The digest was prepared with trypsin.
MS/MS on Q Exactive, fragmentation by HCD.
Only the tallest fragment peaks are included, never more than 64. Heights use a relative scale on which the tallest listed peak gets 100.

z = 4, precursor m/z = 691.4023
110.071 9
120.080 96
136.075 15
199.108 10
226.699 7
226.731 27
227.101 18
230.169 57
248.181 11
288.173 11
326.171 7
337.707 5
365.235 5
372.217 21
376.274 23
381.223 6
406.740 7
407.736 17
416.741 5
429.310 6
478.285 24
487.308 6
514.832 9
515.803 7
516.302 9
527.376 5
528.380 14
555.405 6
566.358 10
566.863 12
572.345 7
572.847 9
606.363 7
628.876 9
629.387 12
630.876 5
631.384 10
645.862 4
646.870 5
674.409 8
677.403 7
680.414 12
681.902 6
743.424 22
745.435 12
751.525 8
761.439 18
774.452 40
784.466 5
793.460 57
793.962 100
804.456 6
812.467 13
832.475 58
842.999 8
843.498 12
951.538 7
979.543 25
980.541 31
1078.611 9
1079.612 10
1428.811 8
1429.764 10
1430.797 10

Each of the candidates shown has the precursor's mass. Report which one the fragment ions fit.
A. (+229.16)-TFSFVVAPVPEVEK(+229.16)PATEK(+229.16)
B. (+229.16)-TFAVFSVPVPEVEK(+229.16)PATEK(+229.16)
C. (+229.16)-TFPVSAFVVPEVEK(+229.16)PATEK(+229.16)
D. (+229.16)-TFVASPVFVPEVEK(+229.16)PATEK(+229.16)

The answer is (+229.16)-TFPVSAFVVPEVEK(+229.16)PATEK(+229.16), option C.

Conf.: 0.99
Identified fragments: 120.080 is Imm-F | 199.108 is internal-PE-CO | 227.101 is internal-PE | 230.169 is intact tag | 326.171 is internal-VPE | 376.274 is y1 | 478.285 is b2 | 487.308 is y2-H2O | 566.358 is y6²⁺ | 566.863 is y6²⁺+i | 606.363 is y3 | 630.876 is y7²⁺ | 674.409 is b4 | 677.403 is y4 | 680.414 is y8²⁺ | 743.424 is b5-H2O | 761.439 is b5 | 774.452 is y5 | 784.466 is y10-H2O²⁺ | 793.460 is y10²⁺ | 793.962 is y10²⁺+i | 812.467 is internal-PEVEK(+229.16) | 832.475 is b6 | 842.999 is y11²⁺ | 843.498 is y11²⁺+i | 951.538 is a7 | 979.543 is b7 | 1078.611 is b8 | 1079.612 is b8+i